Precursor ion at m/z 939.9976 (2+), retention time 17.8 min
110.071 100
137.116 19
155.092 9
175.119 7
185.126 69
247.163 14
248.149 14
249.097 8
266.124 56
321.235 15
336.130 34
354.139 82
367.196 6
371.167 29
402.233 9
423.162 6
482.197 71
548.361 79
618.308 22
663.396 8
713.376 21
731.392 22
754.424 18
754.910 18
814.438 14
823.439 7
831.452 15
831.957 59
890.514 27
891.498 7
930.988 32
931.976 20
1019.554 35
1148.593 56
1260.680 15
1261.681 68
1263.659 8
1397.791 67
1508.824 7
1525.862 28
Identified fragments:
185.126 → y1+
321.235 → y2+
548.361 → y4+
890.514 → y7+
1019.554 → y8+
1148.593 → y9+
1261.681 → y10+
1397.791 → y11+
831.957 → y13++
354.139 → b3+
482.197 → b4+
618.308 → b5+
731.392 → b6+
1508.824 → y12-NH3+
754.424 → y12-H2O++
754.910 → y12-NH3++
823.439 → y13-NH3++
336.130 → b3-H2O+
713.376 → b6-H2O+
930.988 → precursor-H2O++
266.124 → HQ internal
402.233 → HQK[Label:13C(6)15N(2)] internal
110.071 → immonium H
Plausible peptides:
1. SEHQK[Label:13C(6)15N(2)]LEENIDNIK[Label:13C(6)15N(2)]R[Label:13C(6)15N(4)] (0.99)
PTMs: a heavy SILAC label on K5, a heavy SILAC label on K14 and a heavy SILAC label on R15
Formula: C59[13C]18H129N17[15N]8O28
Backbone bonds with an ion: 10 of 14
Species: Homo sapiens

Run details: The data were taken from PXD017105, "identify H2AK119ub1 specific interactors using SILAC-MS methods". Species sampled: Homo sapiens. Digestion was done with trypsin. The instrument was Q Exactive, and the fragmentation method was HCD.